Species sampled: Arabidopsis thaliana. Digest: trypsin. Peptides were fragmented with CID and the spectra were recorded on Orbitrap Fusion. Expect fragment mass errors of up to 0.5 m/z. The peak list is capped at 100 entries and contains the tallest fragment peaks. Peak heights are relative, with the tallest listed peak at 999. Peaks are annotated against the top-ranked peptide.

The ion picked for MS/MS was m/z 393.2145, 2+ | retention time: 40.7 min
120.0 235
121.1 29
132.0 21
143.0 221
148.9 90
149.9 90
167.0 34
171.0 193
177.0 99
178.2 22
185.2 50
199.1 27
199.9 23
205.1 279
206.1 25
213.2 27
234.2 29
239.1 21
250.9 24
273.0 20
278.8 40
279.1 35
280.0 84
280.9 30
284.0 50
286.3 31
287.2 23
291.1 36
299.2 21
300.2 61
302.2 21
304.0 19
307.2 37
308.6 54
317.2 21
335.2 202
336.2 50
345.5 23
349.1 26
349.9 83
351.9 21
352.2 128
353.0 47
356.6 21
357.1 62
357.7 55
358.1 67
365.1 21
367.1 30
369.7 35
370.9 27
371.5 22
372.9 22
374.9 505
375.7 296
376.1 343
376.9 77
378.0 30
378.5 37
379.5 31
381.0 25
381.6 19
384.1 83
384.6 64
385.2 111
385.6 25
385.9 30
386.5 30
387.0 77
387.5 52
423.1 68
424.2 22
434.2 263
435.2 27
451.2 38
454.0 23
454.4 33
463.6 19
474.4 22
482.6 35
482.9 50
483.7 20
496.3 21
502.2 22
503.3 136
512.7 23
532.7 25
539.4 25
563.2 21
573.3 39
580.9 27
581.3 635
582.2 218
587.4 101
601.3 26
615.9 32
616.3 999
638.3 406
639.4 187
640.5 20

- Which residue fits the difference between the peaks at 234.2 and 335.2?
  They sit 101.0 apart, and that matches threonine (T) (residue mass 101.0).

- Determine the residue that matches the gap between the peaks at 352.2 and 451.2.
  The gap is 99.0, which matches valine (V), residue mass 99.1.

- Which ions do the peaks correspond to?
    234.2 y2
  335.2 y3
  434.2 y4
  581.3 y5
  638.3 y6
  205.1 b2
  352.2 b3
  451.2 b4
  177.0 a2
  384.1 precursor-18^2
  435.2 y4 13C
  582.2 y5 13C

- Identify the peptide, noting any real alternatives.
  FGFVTSK
Assignment confidence: confident, 99%
Other contenders: none in contention